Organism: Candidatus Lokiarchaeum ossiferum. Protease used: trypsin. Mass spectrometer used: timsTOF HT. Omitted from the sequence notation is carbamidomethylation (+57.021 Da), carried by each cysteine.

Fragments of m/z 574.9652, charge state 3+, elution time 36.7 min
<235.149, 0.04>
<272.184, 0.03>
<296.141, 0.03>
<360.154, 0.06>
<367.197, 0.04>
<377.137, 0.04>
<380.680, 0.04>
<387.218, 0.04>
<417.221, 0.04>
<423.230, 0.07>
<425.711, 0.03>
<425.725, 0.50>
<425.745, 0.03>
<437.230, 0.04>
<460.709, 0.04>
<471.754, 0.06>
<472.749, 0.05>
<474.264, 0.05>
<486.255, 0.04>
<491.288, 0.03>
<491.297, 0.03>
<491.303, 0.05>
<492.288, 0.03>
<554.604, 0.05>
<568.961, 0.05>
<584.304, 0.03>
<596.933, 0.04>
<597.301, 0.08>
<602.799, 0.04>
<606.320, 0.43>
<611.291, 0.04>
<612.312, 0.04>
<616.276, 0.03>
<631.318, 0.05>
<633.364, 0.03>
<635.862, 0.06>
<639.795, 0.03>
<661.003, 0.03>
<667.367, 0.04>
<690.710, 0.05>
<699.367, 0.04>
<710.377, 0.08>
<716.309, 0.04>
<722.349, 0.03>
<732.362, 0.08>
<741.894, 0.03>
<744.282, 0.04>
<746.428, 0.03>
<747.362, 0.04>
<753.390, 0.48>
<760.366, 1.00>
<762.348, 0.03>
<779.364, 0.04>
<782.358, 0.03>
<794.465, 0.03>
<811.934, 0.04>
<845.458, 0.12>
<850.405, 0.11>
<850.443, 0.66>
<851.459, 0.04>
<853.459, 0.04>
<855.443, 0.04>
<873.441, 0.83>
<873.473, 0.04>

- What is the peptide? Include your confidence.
  YPRVDEIPFDSTRK
Match confidence: 0.99

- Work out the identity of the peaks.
  360.154 = int(PFD), 380.680 = b6++, 417.221 = b3, 425.725 = y7++, 437.230 = b7++, 474.264 = y4-NH3, 491.297 = y4, 568.961 = prec-H2O+++, 597.301 = int(PRVDE), 606.320 = y5, 631.318 = b5, 753.390 = y6, 760.366 = b6, 845.458 = a7, 850.443 = y7, 855.443 = b7-H2O, 873.441 = b7

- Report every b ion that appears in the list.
  b3, b5, b6 and b7.